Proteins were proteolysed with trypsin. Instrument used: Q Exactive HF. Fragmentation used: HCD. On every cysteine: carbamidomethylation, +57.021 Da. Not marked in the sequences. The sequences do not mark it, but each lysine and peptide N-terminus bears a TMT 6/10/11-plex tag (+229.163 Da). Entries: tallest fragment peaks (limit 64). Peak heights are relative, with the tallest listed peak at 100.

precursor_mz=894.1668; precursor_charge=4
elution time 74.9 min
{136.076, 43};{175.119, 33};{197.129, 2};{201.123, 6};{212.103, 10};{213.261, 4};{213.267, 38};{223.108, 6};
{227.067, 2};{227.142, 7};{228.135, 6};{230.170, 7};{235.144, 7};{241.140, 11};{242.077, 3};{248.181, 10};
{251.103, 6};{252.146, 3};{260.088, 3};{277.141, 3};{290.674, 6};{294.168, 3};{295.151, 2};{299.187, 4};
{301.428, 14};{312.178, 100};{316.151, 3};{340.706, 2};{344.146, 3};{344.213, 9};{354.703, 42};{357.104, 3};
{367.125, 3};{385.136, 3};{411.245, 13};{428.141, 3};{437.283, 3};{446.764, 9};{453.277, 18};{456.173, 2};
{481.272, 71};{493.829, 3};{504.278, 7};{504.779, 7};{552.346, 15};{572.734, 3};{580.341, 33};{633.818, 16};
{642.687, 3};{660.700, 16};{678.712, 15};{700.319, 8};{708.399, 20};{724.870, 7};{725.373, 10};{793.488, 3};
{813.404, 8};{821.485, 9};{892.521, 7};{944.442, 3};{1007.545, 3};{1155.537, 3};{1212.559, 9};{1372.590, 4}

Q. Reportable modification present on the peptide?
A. No, nothing to report.

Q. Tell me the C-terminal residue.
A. R, arginine.

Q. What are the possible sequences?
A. GGHVQLADGSDLSYVEDGTACGPNMLCLDHR [secure]

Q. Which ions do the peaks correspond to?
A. 175.119 -> y1, 312.178 -> y2, 700.319 -> y5, 813.404 -> y6, 944.442 -> y7, 1155.537 -> y9, 1212.559 -> y10, 1372.590 -> y11, 344.213 -> b2, 481.272 -> b3, 241.140 -> b3^2, 580.341 -> b4, 290.674 -> b4^2, 708.399 -> b5, 354.703 -> b5^2, 821.485 -> b6, 411.245 -> b6^2, 892.521 -> b7, 446.764 -> b7^2, 1007.545 -> b8, 504.278 -> b8^2, 633.818 -> b11^2, 294.168 -> y2-H2O, 295.151 -> y2-NH3, 724.870 -> b13-H2O^2, 453.277 -> a3, 552.346 -> a4, 793.488 -> a6, 201.123 -> internal-LS, 212.103 -> internal-PN, 223.108 -> internal-SY-CO, 228.135 -> internal-VQ, 242.077 -> internal-DGS-H2O, 251.103 -> internal-SY, 260.088 -> internal-DGS, 316.151 -> internal-SDL, 344.146 -> internal-VED, 136.076 -> Y immonium, 230.170 -> cleaved tag, 504.779 -> b8^2+i, 725.373 -> b13-H2O^2+i

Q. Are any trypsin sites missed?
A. No site was missed.

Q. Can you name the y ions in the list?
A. y1, y2, y5, y6, y7, y9, y10 and y11.

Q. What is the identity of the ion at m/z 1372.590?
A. m/z 1372.590: y11, the last 11 residues (CGPNMLCLDHR), charge 1+.